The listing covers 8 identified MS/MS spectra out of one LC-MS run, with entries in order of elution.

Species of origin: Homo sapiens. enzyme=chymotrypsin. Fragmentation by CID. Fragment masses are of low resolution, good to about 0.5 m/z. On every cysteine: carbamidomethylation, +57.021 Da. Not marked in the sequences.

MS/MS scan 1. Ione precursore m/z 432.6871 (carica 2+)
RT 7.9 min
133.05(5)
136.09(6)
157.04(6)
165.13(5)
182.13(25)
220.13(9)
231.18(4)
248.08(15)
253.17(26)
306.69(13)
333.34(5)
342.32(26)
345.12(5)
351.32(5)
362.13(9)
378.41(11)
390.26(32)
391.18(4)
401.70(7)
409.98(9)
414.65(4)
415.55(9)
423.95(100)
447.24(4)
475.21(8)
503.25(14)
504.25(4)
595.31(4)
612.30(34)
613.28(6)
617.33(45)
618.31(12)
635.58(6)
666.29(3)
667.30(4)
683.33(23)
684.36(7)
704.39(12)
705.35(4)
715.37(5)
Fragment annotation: y1 +Y 182.13, y2 +A 253.17, y3 +H 390.26, y4 +I 503.25, y5 +N 617.33, y6 +S 704.39, b2 +CS 248.08, b3 +N 362.13, b4 +I 475.21, b5 +H 612.30, b5^2+ 306.69, b6 +A 683.33, b6^2+ 342.32, y1-NH3 165.13, b3-NH3 345.12, b5-NH3 595.31, b6-NH3 666.29, a1 133.05, a2 220.13, a4 447.24, parent-H2O^2+ 423.95, imm Y 136.09, y3 13C 391.18, y4 13C 504.25, b5 13C 613.28, y5 13C 618.31, b6 13C 684.36, y6 13C 705.35
Shortlist: {"CSNIHAY": 0.99}

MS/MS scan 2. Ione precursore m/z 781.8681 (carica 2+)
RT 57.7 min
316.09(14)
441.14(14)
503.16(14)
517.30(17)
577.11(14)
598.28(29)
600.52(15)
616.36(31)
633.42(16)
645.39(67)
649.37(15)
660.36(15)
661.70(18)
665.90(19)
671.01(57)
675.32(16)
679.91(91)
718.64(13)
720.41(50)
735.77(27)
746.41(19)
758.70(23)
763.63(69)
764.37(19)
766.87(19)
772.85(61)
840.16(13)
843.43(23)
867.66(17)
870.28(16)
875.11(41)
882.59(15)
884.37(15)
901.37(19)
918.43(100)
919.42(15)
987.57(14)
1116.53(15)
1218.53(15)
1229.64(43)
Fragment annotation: y5 645.39, y6 +T 746.41, y7 +P 843.43, y9 +GS 987.57, b6 633.42, b7 +S 720.41, b9 +PT 918.43, b11 +PT 1116.53, b12 +L 1229.64, b13^2+ +E 679.91, y2-H2O 316.09, b6-NH3 616.36, b9-NH3 901.37, parent-H2O^2+ 772.85, b9 13C 919.42
Shortlist: {"RCSATGSPTPTLEW": 0.99}

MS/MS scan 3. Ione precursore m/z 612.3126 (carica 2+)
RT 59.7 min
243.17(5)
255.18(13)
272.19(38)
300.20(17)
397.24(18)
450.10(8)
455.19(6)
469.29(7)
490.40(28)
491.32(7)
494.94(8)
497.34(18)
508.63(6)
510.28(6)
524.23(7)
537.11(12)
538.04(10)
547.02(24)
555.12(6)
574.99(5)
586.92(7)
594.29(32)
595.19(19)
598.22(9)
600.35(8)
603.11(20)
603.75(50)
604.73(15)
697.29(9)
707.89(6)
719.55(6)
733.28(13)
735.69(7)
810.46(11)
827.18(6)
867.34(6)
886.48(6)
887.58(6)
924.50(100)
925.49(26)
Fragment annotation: y3 +HQL 397.24, y4 +L 510.28, y7 +NEN 867.34, y8 +G 924.50, b2 +WL 300.20, b5 +GNE 600.35, b9^2+ 547.02, y2-NH3 243.17, b6-NH3 697.29, b7-NH3 810.46, a2 272.19, parent-H2O^2+ 603.75, y8 13C 925.49
Shortlist: {"WLGNENLHQL": 0.99}

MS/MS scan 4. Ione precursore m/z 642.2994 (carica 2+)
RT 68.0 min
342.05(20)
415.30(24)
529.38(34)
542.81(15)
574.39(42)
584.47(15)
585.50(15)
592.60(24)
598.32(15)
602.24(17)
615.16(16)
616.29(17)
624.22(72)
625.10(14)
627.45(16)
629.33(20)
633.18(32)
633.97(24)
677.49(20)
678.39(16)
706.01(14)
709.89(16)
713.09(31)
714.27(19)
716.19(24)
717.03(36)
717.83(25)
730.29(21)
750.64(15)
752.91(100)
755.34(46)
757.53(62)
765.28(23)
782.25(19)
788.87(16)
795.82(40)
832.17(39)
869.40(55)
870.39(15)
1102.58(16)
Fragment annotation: y8 755.34, y9 +N 869.40, b4 415.30, b5 +N 529.38, b12 1102.58, parent-H2O^2+ 633.18, y9 13C 870.39
Shortlist: {"MGIINPSGGSTSY": 0.90}

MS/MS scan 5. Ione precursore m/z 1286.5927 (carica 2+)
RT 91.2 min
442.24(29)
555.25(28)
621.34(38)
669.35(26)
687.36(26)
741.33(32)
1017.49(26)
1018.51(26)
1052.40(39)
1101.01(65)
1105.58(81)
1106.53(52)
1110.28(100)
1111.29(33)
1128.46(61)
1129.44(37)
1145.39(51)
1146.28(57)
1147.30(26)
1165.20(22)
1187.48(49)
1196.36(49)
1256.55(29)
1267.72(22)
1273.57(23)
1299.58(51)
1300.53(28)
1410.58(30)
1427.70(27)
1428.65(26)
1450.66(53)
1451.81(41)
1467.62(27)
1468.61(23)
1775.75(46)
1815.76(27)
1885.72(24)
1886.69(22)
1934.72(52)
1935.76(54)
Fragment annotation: y6 621.34, y11 1105.58, y13 +GH 1299.58, y14 +Q 1427.70, y18 1885.72, b6 687.36, b10 1145.39, b11 +Q 1273.57, b13 +GH 1467.62, b21^2+ 1110.28, b23^2+ +AT 1196.36, y14-NH3 1410.58, b4-NH3 442.24, b5-NH3 555.25, b6-H2O 669.35, b7-NH3 741.33, b10-NH3 1128.46, b11-NH3 1256.55, a9 1018.51, y11 13C 1106.53, b10-NH3 13C 1129.44, y13 13C 1300.53, y14 13C 1428.65, b13 13C 1468.61, y18 13C 1886.69
Shortlist: {"QGCLLDACQVQGHPGGLCPAVATY": 0.90}

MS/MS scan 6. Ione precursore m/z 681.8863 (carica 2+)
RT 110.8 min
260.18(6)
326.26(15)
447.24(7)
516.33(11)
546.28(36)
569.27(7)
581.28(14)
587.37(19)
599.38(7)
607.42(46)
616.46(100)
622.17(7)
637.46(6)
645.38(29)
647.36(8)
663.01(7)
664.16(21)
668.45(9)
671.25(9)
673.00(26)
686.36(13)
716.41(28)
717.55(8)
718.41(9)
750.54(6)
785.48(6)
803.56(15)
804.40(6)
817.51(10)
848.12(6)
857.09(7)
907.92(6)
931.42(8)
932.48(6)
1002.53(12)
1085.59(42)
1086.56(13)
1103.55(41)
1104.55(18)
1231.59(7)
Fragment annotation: y2 +KL 260.18, y6 647.36, y7 +A 718.41, y8 +V 817.51, b4 447.24, b5 +V 546.28, b6 +V 645.38, b7 +A 716.41, b8 +S 803.56, b9 +Q 931.42, b10 +A 1002.53, b11 +T 1103.55, b12 +K 1231.59, b12^2+ 616.46, b8-H2O 785.48, b11-H2O 1085.59, b12-H2O^2+ 607.42, parent-H2O^2+ 673.00, b7 13C 717.55, b8 13C 804.40, b9 13C 932.48, b11 13C 1104.55
Shortlist: {"DLAFVVASQATKL": 0.99}

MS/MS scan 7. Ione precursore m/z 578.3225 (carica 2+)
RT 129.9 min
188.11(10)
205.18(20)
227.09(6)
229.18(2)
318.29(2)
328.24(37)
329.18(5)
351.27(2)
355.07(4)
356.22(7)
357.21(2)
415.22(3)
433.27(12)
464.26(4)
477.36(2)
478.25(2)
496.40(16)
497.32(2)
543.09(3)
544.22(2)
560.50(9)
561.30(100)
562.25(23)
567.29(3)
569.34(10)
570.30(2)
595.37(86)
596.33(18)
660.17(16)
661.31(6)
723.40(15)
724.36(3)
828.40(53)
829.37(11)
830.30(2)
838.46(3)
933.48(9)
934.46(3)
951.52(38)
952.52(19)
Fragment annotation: y1 +W 205.18, y2 +L 318.29, y3 +D 433.27, y4 +Q 561.30, y5 +V 660.17, y7 +PA 828.40, b2 +LL 227.09, b3 +T 328.24, b5 +PA 496.40, b6 +V 595.37, b7 +Q 723.40, b8 +D 838.46, b9 +L 951.52, y3-H2O 415.22, b9-H2O 933.48, a6 567.29, parent-H2O^2+ 569.34, b5 13C 497.32, y4 13C 562.25, b6 13C 596.33, y5 13C 661.31, b7 13C 724.36, y7 13C 829.37, b9 13C 952.52
Shortlist: {"LLTPAVQDLW": 0.99}

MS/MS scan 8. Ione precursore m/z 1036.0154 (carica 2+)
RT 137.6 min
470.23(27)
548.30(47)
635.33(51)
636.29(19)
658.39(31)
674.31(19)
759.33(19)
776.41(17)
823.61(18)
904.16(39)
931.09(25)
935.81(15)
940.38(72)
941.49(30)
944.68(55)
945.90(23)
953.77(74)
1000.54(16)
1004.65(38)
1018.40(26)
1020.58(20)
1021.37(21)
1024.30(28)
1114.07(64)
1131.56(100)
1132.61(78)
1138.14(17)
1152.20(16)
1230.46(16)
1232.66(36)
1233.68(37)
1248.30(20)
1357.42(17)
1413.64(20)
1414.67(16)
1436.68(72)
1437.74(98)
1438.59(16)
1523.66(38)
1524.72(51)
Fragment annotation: y5 548.30, y6 +S 635.33, y9 +TGF 940.38, y13 1413.64, b6 658.39, b7 +T 759.33, b10 +CLV 1131.56, b11 +T 1232.66, b13 +GF 1436.68, b14 +S 1523.66, b17^2+ +PAD 904.16, b18^2+ +V 953.77, y6 13C 636.29, y9 13C 941.49, b10 13C 1132.61, y13 13C 1414.67
Shortlist: {"RESATITCLVTGFSPADVF": 0.99}